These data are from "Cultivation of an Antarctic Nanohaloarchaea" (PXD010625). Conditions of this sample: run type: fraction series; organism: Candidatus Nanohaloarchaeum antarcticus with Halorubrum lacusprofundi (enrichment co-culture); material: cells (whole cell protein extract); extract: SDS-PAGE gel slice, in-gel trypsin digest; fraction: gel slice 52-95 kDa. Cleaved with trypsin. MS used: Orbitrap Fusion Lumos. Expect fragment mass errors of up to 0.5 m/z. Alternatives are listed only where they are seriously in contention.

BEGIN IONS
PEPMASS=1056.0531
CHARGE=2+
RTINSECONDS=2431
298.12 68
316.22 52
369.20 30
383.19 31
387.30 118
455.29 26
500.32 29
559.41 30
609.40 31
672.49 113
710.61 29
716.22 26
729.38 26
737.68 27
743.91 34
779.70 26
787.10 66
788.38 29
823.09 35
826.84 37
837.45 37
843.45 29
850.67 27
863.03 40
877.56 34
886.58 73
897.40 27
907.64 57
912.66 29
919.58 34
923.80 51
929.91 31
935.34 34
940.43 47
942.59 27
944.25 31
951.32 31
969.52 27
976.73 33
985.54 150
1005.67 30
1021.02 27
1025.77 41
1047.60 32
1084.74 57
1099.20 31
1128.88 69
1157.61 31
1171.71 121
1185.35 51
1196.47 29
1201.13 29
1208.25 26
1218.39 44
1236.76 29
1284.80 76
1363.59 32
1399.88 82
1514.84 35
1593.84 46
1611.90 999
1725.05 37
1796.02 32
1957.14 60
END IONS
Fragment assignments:
mz,ion
559.41,y6+
672.49,y7+
886.58,y9+
985.54,y10+
1084.74,y11+
1171.71,y12+
1284.80,y13+
1399.88,y14+
1514.84,y15+
1611.90,y16+
1725.05,y17+
863.03,y17++
1796.02,y18+
316.22,b3+
387.30,b4+
500.32,b5+
940.43,b9+
1593.84,y16-H2O+
298.12,b3-H2O+
369.20,b4-H2O+
912.66,a9+
Proposed peptide: ESVAIPDDLSVVVDLGNGVGR
Confidence in the match: near certain, 99%
Other contenders: none found
Precursor mass error: +0.5 ppm
Observed mass: 2110.092 Da
Stretches of unproven order: E1-V3, V13-D14, G16-R21